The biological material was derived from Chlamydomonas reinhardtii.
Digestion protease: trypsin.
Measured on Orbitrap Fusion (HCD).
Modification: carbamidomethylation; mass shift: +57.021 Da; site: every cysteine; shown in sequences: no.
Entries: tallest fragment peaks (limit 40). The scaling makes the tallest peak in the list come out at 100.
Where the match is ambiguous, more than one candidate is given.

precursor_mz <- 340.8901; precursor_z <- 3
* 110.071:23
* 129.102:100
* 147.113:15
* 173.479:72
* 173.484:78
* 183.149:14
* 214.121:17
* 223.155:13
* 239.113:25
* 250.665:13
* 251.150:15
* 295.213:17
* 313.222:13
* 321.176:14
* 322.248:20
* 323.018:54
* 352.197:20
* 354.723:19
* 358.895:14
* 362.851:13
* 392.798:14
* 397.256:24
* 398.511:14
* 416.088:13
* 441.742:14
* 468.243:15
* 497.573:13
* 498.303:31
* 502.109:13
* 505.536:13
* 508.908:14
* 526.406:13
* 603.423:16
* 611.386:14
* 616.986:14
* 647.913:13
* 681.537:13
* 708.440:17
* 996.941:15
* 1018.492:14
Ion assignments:
110.071: imm H
129.102: y1-H2O
147.113: y1
295.213: b3-H2O
313.222: b3
354.723: y6²⁺
397.256: y3
498.303: y4
611.386: y5
708.440: y6
Call: AKLPLTHIK
How sure: 0.99
Other contenders: -
Modified residues: none
Chemical formula: C48H85N13O11
Monoisotopic mass: 1019.6492 Da
Error: -0.7 ppm
Share of listed intensity explained: 31%
Cleavages seen: 5 of 8
Taxon: Chlamydomonas reinhardtii
Residues whose order the peaks leave open: A1-L3, H7-I8